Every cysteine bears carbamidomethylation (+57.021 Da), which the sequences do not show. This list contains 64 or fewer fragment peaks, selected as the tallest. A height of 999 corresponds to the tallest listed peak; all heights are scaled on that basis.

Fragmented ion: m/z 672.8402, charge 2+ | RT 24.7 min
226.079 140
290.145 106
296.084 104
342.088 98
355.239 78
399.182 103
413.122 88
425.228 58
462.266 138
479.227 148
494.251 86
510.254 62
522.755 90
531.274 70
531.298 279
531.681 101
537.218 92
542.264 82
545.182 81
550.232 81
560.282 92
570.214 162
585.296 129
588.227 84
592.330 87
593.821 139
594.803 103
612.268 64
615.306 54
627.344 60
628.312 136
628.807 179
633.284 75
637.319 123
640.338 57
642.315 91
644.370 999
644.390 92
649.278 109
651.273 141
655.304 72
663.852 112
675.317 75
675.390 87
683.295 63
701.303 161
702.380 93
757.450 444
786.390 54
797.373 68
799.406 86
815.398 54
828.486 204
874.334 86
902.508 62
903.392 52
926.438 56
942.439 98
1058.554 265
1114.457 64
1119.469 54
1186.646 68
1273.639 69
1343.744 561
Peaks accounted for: {"y_2": 290.145, "y_4": 531.298, "y_5": 644.370, "y_6": 757.450, "y_7": 828.486, "y_9": 1058.554, "y_11": 1273.639, "y_11++": 637.319, "b_6": 588.227, "b_7": 701.303, "b_9": 942.439, "y_5-NH3": 627.344, "y_10-NH3++": 585.296, "y_11-H2O++": 628.312, "y_11-NH3++": 628.807, "b_6-H2O": 570.214, "b_7-H2O": 683.295, "b_8-NH3": 797.373}
Call: ASQDDALLQLDR
Confidence: almost certain, 99%
Molecular formula: C55H93N17O22
Error: -1.7 ppm
Backbone bonds with an ion: 8 of 11
Measured neutral mass: 1343.666 Da
Residues the ladder does not order: S2-Q3, D11-R12

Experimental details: Derived from Nicotiana benthamiana. Experimental condition: material: leaf; treatment: TurboID-EYFP-p14 (bait); extract: streptavidin enrichment of biotinylated proteins; dose: 200 µM biotin; time: 40 h post-infiltration plus 6 h biotin; method: timsTOF Pro 2, DDA. Proteins were subjected to digestion with trypsin.